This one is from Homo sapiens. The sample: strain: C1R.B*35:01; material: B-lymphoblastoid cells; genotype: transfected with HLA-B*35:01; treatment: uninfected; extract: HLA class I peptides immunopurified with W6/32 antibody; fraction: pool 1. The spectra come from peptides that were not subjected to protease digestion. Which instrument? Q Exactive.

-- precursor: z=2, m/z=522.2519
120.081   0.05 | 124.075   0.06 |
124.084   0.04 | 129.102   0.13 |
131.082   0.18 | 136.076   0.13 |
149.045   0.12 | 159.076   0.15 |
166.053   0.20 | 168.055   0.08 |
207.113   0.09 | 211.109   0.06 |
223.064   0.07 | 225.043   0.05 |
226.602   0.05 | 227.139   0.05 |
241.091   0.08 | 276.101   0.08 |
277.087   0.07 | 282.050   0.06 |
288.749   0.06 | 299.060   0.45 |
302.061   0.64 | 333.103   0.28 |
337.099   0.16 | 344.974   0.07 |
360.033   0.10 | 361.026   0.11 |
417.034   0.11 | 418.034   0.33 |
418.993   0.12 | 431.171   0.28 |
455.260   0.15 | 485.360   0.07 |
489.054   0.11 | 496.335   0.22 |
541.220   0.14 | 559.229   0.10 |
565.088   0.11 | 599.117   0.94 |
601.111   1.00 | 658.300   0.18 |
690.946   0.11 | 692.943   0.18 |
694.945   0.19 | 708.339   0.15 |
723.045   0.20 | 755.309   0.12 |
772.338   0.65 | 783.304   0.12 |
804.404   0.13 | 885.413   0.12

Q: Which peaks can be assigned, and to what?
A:
166.053: y1 +M[Oxidation]
431.171: y3 +HQ
559.229: y4 +Q
658.300: y5 +V
772.338: y6 +N
159.076: b2 +SA
276.101: y2-H2O
277.087: y2-NH3
541.220: y4-H2O
708.339: y6-CH4SO
755.309: y6-NH3
131.082: a2
455.260: internal-LNVQ

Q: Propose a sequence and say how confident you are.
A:
  SALNVQHQM[Oxidation] [very high, 99%]

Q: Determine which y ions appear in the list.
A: y1, y3, y4, y5 and y6.

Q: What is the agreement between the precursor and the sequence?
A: Expected m/z 522.2506; deviation +2.6 ppm.